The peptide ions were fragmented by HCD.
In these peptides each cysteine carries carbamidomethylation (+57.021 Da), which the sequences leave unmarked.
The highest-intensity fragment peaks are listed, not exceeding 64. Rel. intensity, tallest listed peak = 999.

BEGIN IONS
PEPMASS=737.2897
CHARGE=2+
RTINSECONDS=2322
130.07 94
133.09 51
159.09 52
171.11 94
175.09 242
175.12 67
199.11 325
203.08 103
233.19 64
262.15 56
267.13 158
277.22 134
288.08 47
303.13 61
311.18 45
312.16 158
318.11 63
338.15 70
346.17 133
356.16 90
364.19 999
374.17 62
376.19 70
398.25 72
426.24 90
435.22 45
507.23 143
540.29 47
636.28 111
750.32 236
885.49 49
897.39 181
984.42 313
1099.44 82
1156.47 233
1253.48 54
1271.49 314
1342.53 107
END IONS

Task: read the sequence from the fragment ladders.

The neutral mass calculated from the precursor m/z 737.2897 and charge 2+ is 1472.565 Da.

y ladder (C-terminus first), start = water + proton (19.018):
y1 175.12: +156.10 = R
y2 262.15: +87.03 = S
y3 376.19: +114.04 = N
y4 507.23: +131.04 = M
y5 636.28: +129.05 = E
y6 750.32: +114.04 = N
y7 897.39: +147.07 = F
y8 984.42: +87.03 = S
y9 1099.44: +115.02 = D
y10 1156.47: +57.03 = G
y11 1271.49: +115.02 = D
y12 1342.53: +71.04 = A
From the final y ion to the full peptide (MH+): 131.04 = M

b ladder as read from the N-terminus, with a proton (1.007) as the base:
b2 203.08: +202.07 = tentatively A + M, or D + S, order unknown
b3 318.11: +115.03 = D

The sequence assigned to this spectrum is MADGDSFNEMNSR, and its computed mass is 1472.566 Da.

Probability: 99%
Fragment assignments:
| m/z | ion |
|---|---|
| 175.12 | y1 |
| 262.15 | y2 |
| 376.19 | y3 |
| 507.23 | y4 |
| 636.28 | y5 |
| 750.32 | y6 |
| 897.39 | y7 |
| 984.42 | y8 |
| 1099.44 | y9 |
| 1156.47 | y10 |
| 1271.49 | y11 |
| 1342.53 | y12 |
| 203.08 | b2 |
| 318.11 | b3 |
| 1253.48 | y11-H2O |
| 175.09 | a2 |
| 288.08 | int. DGD |